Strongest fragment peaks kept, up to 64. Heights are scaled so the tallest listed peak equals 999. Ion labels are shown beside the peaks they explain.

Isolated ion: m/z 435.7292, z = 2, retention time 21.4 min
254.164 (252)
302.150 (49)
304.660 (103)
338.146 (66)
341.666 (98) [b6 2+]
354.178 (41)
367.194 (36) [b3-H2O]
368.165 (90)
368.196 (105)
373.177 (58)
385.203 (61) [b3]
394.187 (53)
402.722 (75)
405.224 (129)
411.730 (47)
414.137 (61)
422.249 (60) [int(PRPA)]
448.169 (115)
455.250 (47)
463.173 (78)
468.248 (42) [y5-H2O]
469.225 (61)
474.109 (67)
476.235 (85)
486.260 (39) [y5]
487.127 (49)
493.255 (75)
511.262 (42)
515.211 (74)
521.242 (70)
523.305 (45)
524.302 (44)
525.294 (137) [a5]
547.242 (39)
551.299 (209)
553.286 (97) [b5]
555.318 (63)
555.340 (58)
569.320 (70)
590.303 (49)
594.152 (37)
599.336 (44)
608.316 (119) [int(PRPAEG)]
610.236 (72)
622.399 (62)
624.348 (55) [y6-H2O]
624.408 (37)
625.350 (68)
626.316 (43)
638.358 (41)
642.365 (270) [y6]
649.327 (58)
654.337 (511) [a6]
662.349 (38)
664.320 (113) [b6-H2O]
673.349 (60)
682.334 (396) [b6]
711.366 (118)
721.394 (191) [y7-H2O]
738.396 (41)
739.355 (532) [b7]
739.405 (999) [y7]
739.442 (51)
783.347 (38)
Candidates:
- MPRPAEGI - confident
Modified residues: none
Molecular formula: C37H63N11O11S
Precursor error: +1.1 ppm
Matched intensity: 53%
Backbone bonds with an ion: 6 of 7
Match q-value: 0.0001
Taxon: Brucella abortus

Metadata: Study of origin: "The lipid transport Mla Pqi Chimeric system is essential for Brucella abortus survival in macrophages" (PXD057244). The material is from Brucella abortus. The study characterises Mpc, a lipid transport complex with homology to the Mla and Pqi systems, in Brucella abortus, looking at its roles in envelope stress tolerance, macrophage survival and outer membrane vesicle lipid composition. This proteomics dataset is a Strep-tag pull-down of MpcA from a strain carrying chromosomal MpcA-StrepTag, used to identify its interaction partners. Experimental condition: material: cell lysate; extract: Strep-tag affinity pull-down of MpcA (MagStrep XT beads). The enzyme used for digestion was trypsin. Which instrument? timsTOF Pro.